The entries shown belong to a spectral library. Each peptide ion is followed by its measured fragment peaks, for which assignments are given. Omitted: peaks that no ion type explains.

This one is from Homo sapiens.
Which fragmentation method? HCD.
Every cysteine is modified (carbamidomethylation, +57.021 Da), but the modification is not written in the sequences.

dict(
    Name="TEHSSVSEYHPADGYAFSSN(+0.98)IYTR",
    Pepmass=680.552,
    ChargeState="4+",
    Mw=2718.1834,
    mz_array=np.array([110.07,120.08,136.08,175.07,175.12,201.12,207.11,229.12,235.11,272.09,276.17,290.10,368.16,437.17,439.23,552.32,623.28,641.28,667.34,754.37,830.86,841.41,866.37,970.46,988.46,1157.50]),
    intensity_array=np.array([12,100,23,4,12,3,5,3,5,4,16,3,6,3,78,50,4,4,29,42,11,42,23,4,4,6]),
    label=["immonium H","immonium F","immonium Y","int(SS)","y1","int(N(+0.98)I-CO)","int(YA-CO)","int(N(+0.98)I)","int(YA)","int(SSN(+0.98)-H2O)","y2","int(SSN(+0.98))","b3","int(FSSN(+0.98))","y3","y4","b6-H2O","b6","y5","y6","b15^2","y7","b16^2","y8-H2O","y8","b10"]
)
Match probability: 0.99

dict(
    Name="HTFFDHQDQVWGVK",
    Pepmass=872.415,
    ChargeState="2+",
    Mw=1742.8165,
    mz_array=np.array([129.10,130.09,147.11,159.09,211.12,239.11,244.11,246.18,303.20,386.18,489.28,569.74,578.74,619.27,628.28,630.26,648.28,716.40,740.82,749.83,753.36,753.86,785.34,803.89,804.39,831.43,863.41,863.91,959.50,1028.42,1096.55,1156.49,1211.58,1227.55,1255.55,1358.65,1505.71]),
    intensity_array=np.array([28,15,32,17,15,100,15,21,66,14,83,19,32,16,26,22,42,28,26,68,25,28,19,33,39,30,84,97,20,29,64,24,25,12,44,31,48]),
    label=["y1-H2O","y1-NH3","y1","immonium W","a2","b2","int(WG)","y2","y3","b3","y4","b9-H2O^2","b9^2","b10-H2O^2","b10^2","b5-H2O","b5","y6","b12-H2O^2","b12^2","y12^2","y12^2 isotope","b6","y13^2","y13^2 isotope","y7","parent-H2O^2","parent-NH3^2","y8","b8","y9","b9","y10","a10","b10","y11","y12"]
)
Match probability: 0.99